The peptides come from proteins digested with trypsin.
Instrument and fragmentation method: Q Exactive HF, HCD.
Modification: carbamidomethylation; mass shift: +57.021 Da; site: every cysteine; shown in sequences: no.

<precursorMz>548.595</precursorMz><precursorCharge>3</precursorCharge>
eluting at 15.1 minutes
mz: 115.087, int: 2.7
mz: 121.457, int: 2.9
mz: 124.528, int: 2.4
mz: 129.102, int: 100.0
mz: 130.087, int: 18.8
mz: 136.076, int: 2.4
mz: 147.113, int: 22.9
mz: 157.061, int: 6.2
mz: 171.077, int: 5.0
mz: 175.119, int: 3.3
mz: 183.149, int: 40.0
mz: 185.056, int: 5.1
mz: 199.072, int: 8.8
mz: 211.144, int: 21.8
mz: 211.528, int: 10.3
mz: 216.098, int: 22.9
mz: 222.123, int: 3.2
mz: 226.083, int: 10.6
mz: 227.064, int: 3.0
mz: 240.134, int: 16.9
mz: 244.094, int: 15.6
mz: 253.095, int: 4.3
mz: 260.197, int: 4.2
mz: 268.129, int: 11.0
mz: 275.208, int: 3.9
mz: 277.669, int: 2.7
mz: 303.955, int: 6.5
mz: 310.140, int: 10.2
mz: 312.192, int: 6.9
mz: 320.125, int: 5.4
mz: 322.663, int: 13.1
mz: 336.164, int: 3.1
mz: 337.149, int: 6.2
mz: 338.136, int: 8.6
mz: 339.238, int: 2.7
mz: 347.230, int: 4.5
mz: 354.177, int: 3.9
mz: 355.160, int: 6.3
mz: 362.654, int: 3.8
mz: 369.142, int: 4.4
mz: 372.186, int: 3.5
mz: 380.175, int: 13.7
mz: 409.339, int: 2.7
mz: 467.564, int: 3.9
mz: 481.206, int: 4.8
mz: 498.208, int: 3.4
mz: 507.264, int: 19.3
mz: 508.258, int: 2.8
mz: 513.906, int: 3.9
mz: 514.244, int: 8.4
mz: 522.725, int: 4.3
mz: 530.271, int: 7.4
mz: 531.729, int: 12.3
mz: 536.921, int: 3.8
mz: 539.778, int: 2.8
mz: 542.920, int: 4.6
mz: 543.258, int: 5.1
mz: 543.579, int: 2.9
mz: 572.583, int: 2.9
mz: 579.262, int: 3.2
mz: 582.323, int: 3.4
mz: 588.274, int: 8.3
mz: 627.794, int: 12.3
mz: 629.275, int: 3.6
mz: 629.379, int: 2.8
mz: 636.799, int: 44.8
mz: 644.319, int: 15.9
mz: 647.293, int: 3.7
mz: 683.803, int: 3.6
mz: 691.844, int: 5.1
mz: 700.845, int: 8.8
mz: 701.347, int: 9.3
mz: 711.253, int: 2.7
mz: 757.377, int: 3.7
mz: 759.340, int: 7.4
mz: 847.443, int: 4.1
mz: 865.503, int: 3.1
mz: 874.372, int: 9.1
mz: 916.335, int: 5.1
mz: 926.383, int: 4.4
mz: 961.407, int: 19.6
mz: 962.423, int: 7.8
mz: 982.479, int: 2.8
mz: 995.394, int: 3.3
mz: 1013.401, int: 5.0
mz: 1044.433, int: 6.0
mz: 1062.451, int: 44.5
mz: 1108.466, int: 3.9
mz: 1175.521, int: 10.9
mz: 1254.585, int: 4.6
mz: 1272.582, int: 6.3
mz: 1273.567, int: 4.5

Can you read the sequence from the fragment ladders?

For the precursor at m/z 548.595 in charge state 3+, the neutral mass is 1642.763 Da.

The y ladder begins at 19.018 (water plus a proton) and is read from the C-terminus:
y1 147.113: +128.095 = K
y2 260.197: +113.084 = L/I
y3 347.230: +87.033 = S
y4 507.264: +160.034 = C(+57.02)
y5 644.319: +137.055 = H
y6 759.340: +115.021 = D
y7 874.372: +115.032 = D
y8 961.407: +87.035 = S
y9 1062.451: +101.044 = T
y10 1175.521: +113.070 = L/I
y11 1272.582: +97.061 = P
The whole peptide (MH+) lies 371.19 above the last y ion, matching unidentified residues

Series: b; read from: N-terminus; start: a proton (1.007):
b2 244.094: +243.087 = a mass that would fit D + Q, or E + N, or G + W
b3 372.186: +128.092 = K
b5 582.323: +210.137 = a mass that would fit L/I + P

Result: (243.087 Da)KPLTSDDHCSLK, incomplete where a mass is shown. L = Leu or Ile.

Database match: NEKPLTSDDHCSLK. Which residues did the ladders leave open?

243.087 Da is NE, whose residues add up to 243.086.
Its calculated mass is 1642.762 Da, and the precursor gives 1642.763.

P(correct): 99%
Peak annotations: 129.102 (y1-H2O), 130.087 (y1-NH3), 147.113 (y1), 183.149 (internal PL-CO), 211.144 (internal PL), 216.098 (a2), 226.083 (b2-H2O), 227.064 (b2-NH3), 244.094 (b2), 253.095 (internal DH), 260.197 (y2), 312.192 (internal PLT), 322.663 (y5(2+)), 339.238 (internal KPL), 347.230 (y3), 354.177 (b3-H2O), 355.160 (b3-NH3), 372.186 (b3), 380.175 (y6(2+)), 467.564 (y12(3+)), 481.206 (y8(2+)), 507.264 (y4), 522.725 (y9-H2O(2+)), 531.729 (y9(2+)), 542.920 (p-NH3(3+)), 543.258 (p-NH3(3+) M+1), 579.262 (y10-H2O(2+)), 582.323 (b5), 588.274 (y10(2+)), 627.794 (y11-H2O(2+)), 629.275 (internal PLTSDD), 636.799 (y11(2+)), 644.319 (y5), 691.844 (y12-H2O(2+)), 700.845 (y12(2+)), 701.347 (y12(2+) M+1), 759.340 (y6), 874.372 (y7), 961.407 (y8), 1044.433 (y9-H2O), 1062.451 (y9), 1175.521 (y10), 1254.585 (y11-H2O), 1272.582 (y11)